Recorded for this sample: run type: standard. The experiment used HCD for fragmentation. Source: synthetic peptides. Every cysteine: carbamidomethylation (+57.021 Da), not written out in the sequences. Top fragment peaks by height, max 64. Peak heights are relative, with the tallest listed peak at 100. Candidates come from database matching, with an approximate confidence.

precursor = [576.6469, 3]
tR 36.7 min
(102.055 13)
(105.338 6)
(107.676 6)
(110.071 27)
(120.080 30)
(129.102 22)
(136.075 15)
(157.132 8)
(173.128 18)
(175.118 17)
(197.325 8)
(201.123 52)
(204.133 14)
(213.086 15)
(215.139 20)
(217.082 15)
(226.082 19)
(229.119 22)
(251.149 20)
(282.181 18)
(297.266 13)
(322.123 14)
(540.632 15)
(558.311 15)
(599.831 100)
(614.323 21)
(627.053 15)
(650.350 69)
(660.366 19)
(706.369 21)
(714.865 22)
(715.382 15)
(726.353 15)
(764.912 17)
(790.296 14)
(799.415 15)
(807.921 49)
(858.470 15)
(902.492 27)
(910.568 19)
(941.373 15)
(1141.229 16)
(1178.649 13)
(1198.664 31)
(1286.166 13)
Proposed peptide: ISVETPQDVLRASQGK (confidence 0.90)
Modifications: none | Chemical formula: C73H126N22O26 | Calculated monoisotopic mass: 1726.9214 Da | Explained intensity: 48% | Precursor neutral mass: 1726.919 Da
Peaks accounted for: immonium E 102.055 | y(1)-H2O 129.102 | a(2) 173.128 | b(2) 201.123 | y(2) 204.133 | internal-VE 229.119 | b(3)-H2O 282.181 | y(11)++ 599.831 | y(12)++ 650.350 | y(13)-NH3++ 706.369 | y(13)++ 714.865 | y(15)-NH3++ 799.415 | y(15)++ 807.921 | y(11) 1198.664